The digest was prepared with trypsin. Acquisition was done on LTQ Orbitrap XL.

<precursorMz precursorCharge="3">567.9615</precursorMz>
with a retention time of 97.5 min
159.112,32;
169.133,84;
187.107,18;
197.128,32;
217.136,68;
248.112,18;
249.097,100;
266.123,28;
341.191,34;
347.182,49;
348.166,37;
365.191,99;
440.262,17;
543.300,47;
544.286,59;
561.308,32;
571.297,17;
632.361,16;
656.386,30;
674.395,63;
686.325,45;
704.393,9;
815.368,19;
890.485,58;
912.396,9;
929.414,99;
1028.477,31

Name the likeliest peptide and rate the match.
1. QHVPVLVNEDMVGHK (0.99)

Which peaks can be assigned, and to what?
249.097,b_2-17
929.414,y_8
365.191,b_3
169.133,int. VP-28
674.395,b_6
544.286,b_5-17
347.182,b_3-18
543.300,b_5-18
686.325,y_6
348.166,b_3-17
341.191,y_3
561.308,b_5
197.128,int. VP
1028.477,y_9
656.386,b_6-18
266.123,b_2
815.368,y_7
248.112,b_2-18
571.297,y_5
440.262,y_4

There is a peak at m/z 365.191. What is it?
At m/z 365.191 the ion is b_3, which denotes the first 3 residues (QHV), charge 1+.

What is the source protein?
Small ribosomal subunit protein uS19 (rpsS, Q88QN1), residues 56 to 70.